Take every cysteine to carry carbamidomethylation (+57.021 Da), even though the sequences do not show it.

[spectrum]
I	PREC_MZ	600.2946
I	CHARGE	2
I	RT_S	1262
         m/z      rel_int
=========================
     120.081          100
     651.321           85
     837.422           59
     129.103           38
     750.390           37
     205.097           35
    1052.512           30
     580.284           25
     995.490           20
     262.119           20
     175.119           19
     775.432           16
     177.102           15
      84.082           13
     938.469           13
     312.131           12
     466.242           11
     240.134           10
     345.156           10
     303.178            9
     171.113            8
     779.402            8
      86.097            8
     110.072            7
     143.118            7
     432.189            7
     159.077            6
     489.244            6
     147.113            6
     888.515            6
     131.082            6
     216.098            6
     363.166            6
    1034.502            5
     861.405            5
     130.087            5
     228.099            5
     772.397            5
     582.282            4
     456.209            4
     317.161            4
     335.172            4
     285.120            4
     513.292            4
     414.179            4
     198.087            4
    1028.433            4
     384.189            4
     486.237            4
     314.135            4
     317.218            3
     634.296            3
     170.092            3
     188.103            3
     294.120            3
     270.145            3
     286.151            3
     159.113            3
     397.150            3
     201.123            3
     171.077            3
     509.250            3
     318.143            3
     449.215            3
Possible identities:
- FGGTSVANYQR (0.99)
Chemical formula: C52H78N16O17
Calculated mass: 1198.5731 Da
Matched intensity: 72%
Bond coverage: 10 of 10
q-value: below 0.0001
Organism: Photorhabdus laumondii
Fragment annotation:
120.08	F immonium
131.08	internal GT-CO
143.12	internal VA-CO
159.08	internal GT
171.11	internal VA
175.12	y1+
177.10	a2+
198.09	internal GGT-H2O
205.10	b2+
216.10	internal GGT
262.12	b3+
286.15	y2-NH3+
303.18	y2+
335.17	a4+
345.16	b4-H2O+
363.17	b4+
432.19	b5-H2O+
449.22	y3-NH3+
466.24	y3+
489.24	y9-H2O++
580.28	y4+
634.30	y5-NH3+
651.32	y5+
750.39	y6+
837.42	y7+
938.47	y8+
995.49	y9+
1034.50	y10-H2O+
1052.51	y10+

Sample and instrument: Sample species: Photorhabdus laumondii. Protease: trypsin. The instrument was Q Exactive.